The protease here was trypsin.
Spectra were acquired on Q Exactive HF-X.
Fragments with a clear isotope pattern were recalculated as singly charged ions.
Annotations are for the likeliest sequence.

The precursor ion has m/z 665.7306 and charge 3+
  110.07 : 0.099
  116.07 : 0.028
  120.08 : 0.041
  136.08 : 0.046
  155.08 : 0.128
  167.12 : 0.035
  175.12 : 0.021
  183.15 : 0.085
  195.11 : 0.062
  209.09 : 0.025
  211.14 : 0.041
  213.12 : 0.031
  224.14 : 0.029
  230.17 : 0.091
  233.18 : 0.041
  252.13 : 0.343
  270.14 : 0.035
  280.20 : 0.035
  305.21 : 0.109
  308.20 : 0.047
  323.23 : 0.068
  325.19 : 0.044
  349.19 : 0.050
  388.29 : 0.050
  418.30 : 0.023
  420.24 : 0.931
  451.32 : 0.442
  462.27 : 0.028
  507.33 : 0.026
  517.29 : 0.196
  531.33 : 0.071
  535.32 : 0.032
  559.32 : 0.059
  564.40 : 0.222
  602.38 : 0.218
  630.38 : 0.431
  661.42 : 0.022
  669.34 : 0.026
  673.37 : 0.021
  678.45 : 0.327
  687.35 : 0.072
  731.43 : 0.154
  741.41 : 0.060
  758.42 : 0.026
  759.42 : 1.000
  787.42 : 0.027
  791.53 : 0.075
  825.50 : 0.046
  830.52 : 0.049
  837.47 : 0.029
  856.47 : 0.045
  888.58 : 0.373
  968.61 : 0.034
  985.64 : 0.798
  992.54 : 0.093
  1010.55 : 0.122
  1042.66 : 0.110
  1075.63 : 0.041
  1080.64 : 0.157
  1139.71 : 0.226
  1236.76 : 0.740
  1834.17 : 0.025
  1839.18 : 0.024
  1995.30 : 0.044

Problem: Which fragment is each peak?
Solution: y1 +K(+304.21) at 451.32, y2 +L at 564.40, y3 +N at 678.45, y4 +I at 791.53, y5 +P at 888.58, y6 +P at 985.64, y7 +G at 1042.66, y8 +P at 1139.71, y9 +P at 1236.76, b1 +(+304.21)-D at 420.24, b2 +P at 517.29, b3 +I at 630.38, b4 +E at 759.42, b5 +P at 856.47, b7 +PG at 1010.55, y3-NH3 at 661.42, y6-NH3 at 968.61, b4-H2O at 741.41, b7-H2O at 992.54, a3 at 602.38, a4 at 731.43, internal PG at 155.08, internal PP-CO at 167.12, internal PI-CO at 183.15, internal PP at 195.11, internal PI at 211.14, internal PPG at 252.13, internal PPI at 308.20, internal PIN at 325.19, internal PPGP at 349.19, internal PGPPI at 462.27, internal PPINL at 535.32, internal PPGPPI at 559.32, tag ion at 305.21

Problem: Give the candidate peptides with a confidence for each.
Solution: (+304.21)-DPIEPPGPPINLK(+304.21)
Estimated confidence: 0.99